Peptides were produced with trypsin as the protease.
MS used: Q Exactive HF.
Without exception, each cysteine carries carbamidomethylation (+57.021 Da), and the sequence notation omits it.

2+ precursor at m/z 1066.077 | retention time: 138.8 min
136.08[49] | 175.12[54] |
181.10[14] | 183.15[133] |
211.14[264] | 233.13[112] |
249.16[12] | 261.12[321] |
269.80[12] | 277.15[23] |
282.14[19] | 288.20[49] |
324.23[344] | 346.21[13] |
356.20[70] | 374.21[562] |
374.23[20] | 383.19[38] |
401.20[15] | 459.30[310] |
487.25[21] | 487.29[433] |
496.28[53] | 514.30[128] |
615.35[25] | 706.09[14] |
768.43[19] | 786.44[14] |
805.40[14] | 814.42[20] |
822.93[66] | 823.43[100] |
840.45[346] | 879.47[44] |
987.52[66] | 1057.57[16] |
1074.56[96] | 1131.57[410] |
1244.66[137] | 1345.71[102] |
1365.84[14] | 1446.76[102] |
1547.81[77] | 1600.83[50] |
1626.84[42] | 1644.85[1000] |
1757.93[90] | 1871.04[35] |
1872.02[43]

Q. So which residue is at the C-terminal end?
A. Arginine [R].

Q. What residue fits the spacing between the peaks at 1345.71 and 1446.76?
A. Taking the difference yields 101.05, in agreement with threonine (T), residue mass 101.05.

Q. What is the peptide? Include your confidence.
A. YPILPTTTIGSFPQTPELR
How sure: 0.99
Runners-up: n/a

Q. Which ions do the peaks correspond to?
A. {"136.08": "imm(Y)", "175.12": "y1", "183.15": "internal PI-28", "211.14": "internal PI", "233.13": "a2", "261.12": "b2", "288.20": "y2", "324.23": "internal PIL", "346.21": "a3", "356.20": "b3-18", "374.21": "b3", "459.30": "a4", "487.29": "b4", "514.30": "y4", "615.35": "y5", "768.43": "b7-18", "786.44": "b7", "814.42": "y15-17^2", "822.93": "y15^2", "823.43": "y7-17", "840.45": "y7", "879.47": "y16^2", "987.52": "y8", "1057.57": "prec-17^2", "1074.56": "y9", "1131.57": "y10", "1244.66": "y11", "1345.71": "y12", "1446.76": "y13", "1547.81": "y14", "1600.83": "b15-17", "1626.84": "y15-18", "1644.85": "y15", "1757.93": "y16", "1871.04": "y17"}

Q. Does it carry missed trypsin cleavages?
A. Zero.

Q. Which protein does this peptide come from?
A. 5-methyltetrahydropteroyltriglutamate--homocysteine methyltransferase (metE, B9L8D5, Nautilia profundicola), residues 419 to 437.

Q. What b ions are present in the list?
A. b2, b3, b4 and b7.

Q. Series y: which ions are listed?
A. y1, y2, y4, y5, y7, y8, y9, y10, y11, y12, y13, y14, y15, y16 and y17.